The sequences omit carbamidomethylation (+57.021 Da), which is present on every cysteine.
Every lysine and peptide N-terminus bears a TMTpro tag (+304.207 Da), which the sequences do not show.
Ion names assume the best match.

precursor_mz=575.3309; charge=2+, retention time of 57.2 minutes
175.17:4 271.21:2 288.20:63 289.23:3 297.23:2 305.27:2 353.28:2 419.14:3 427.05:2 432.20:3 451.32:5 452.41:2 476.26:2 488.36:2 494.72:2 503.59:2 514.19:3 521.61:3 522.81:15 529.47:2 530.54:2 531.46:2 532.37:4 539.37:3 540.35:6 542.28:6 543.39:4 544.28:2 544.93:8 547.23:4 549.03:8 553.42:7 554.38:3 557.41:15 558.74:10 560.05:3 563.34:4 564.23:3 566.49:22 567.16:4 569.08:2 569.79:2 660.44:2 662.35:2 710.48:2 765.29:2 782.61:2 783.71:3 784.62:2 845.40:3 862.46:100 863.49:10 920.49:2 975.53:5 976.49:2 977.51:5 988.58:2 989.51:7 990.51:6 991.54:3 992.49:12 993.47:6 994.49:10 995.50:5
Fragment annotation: 175.17 [y1], 288.20 [y2], 419.14 [b1], 532.37 [b2], 862.46 [b5], 975.53 [b6], 271.21 [y2-NH3], 514.19 [b2-H2O], 845.40 [b5-NH3], 566.49 [parent-H2O²⁺], 863.49 [b5 M+1], 976.49 [b6 M+1]
Likeliest peptide: NITNDIR (70%)

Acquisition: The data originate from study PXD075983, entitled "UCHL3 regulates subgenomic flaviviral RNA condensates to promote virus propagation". The sample analysed here came from Homo sapiens. Experimental condition: strain: HEK293; material: streptavidin pulldown of cell lysate; extract: biotinylated proteins (BASU proximity labelling, streptavidin enrichment); mixed conditions: ZIKV sfRNA-BoxB or control RNA motif, Zika virus or mock infection. Digestion: trypsin. Run on Q Exactive HF, fragmented with CID. Fragments were measured at unit resolution, so match them within 0.5 m/z.